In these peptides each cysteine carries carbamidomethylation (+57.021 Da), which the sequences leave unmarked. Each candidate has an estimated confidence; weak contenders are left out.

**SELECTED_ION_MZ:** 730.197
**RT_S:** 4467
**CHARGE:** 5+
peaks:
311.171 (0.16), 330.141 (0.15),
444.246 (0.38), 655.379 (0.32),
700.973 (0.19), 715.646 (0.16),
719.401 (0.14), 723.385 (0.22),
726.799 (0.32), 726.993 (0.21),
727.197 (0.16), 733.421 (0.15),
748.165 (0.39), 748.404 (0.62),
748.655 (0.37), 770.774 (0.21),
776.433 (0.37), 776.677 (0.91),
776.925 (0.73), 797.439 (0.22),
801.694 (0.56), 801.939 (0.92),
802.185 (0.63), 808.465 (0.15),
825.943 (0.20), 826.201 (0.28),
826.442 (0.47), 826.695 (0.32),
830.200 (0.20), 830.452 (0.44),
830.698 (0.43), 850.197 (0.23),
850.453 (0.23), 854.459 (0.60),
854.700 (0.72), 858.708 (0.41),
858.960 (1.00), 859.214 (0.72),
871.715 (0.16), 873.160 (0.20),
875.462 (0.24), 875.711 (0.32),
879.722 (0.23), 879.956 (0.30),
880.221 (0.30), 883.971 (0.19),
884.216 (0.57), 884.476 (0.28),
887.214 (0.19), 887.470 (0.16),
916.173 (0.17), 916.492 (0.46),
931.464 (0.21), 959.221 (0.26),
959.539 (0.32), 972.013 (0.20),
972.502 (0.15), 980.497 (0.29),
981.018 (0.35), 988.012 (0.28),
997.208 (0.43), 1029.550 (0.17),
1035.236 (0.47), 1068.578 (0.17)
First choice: LTNNTLDQEGHIILHSMHRYLPRLHLVPAEK as its M+1 isotope, 0.90
Mods: none
Calculated monoisotopic mass: 3644.9362 Da
Intensity explained: 13%
Bonds covered: 9 of 30
Protein match: MAX gene-associated protein (MGA, Q8IWI9)
Protein positions: 181-211
Observed mass: 3645.949 Da (M+1 peak)
Assignments:
ion	m/z
b3-H2O	311.171
y4	444.246
y19+++	770.774
y7-NH3	776.433
y20+++	808.465
b15++	850.453
y22+++	873.160
y23+++	916.173
y25+++	997.208
b26+++	1035.236
y27+++	1068.578

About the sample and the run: The sample comes from Homo sapiens. Experimental condition: strain: U2OS; treatment: untreated; time: 0 h; extract: His10-SUMO-2 conjugate purification (denaturing). enzyme=trypsin. The fragments were produced by HCD.